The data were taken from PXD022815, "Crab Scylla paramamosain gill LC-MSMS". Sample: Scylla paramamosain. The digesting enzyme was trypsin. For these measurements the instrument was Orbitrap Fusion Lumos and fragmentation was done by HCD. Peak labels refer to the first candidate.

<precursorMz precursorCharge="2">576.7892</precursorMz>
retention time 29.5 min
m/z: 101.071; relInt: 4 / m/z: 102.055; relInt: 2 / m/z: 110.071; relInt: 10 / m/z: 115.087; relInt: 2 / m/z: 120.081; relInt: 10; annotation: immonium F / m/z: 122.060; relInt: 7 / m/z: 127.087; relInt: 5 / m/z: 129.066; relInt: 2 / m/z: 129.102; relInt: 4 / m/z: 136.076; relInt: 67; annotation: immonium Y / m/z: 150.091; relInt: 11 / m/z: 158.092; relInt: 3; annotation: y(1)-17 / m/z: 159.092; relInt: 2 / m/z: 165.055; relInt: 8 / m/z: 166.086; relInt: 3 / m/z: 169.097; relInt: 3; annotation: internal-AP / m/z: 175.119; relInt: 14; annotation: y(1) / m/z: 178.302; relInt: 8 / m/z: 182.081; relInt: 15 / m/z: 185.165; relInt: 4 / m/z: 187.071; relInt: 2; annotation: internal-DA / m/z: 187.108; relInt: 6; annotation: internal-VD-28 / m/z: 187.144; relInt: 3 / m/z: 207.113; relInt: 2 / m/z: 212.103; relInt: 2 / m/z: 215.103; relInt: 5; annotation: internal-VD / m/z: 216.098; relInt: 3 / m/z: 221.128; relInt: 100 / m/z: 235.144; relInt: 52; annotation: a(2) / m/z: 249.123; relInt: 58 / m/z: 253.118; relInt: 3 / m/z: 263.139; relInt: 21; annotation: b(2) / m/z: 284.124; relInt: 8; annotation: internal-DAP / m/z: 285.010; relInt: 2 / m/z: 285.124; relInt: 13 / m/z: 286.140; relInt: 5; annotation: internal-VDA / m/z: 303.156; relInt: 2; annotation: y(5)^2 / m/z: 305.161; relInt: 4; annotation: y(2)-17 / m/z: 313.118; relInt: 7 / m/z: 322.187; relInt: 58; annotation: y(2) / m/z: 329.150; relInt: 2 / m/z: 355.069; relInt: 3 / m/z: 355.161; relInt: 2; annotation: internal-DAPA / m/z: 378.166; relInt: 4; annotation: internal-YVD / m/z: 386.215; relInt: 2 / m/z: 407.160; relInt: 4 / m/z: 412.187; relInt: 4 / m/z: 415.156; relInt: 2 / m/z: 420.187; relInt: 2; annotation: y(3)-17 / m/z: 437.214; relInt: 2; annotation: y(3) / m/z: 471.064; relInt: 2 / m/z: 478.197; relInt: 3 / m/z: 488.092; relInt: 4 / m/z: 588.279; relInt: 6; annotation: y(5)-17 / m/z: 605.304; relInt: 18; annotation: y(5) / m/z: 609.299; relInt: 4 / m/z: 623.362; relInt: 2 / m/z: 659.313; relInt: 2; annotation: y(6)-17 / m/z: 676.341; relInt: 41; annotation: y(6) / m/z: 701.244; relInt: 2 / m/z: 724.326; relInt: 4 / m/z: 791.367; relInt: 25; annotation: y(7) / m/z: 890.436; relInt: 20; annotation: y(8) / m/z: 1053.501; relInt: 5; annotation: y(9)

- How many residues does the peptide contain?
  Residues: 10.

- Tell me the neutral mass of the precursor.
  Computed: 1151.564 Da. Method: (m/z − 1.00728) × 2.

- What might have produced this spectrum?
  * VYVDAPADFR	very strong